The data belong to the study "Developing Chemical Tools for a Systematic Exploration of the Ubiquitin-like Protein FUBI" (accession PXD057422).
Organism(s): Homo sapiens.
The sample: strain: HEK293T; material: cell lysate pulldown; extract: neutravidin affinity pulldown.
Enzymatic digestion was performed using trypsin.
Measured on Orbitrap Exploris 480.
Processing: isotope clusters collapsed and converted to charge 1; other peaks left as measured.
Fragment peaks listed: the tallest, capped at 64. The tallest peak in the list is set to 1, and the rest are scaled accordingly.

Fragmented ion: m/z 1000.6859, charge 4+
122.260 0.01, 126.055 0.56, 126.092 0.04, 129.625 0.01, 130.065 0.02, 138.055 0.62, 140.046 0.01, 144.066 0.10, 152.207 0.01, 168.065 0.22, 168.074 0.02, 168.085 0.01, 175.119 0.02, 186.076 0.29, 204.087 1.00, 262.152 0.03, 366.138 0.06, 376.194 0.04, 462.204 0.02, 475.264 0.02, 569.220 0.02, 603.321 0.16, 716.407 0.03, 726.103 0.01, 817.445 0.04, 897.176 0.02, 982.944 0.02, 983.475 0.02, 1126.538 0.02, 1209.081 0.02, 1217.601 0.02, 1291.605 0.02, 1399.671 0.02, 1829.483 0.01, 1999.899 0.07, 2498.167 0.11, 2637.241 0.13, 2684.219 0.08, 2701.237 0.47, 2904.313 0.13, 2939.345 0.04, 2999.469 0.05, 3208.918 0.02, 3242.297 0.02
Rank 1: not identified
Observed mass: 3998.714 Da